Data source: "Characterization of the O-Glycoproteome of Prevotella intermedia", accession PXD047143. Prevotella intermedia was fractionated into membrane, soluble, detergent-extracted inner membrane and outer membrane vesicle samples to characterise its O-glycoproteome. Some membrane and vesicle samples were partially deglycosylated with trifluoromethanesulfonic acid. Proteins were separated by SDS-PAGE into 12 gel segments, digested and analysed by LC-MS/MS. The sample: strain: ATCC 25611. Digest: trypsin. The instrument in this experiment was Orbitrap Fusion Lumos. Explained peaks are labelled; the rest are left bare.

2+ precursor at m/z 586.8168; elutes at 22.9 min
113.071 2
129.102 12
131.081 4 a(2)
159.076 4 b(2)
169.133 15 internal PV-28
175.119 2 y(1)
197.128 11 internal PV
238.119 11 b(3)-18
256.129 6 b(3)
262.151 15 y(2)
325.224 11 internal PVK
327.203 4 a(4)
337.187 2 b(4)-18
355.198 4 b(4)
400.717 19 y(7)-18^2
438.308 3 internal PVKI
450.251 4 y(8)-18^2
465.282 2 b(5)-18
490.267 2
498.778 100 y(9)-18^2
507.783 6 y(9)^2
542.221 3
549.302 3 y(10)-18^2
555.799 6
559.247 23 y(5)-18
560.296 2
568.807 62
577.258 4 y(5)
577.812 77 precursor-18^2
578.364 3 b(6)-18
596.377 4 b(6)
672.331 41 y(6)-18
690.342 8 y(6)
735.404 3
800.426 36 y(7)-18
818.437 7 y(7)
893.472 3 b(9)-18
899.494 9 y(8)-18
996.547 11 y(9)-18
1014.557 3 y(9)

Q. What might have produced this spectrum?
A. GTPVKIEGESR - 0.99

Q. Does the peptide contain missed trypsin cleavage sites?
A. 1: after K5.

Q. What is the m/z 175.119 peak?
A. Ion: y(1). m/z: 175.119. Corresponds to the last residue (R), charge 1+.

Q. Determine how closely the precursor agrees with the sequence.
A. m/z (calc) = 586.8171; error = -0.6 ppm.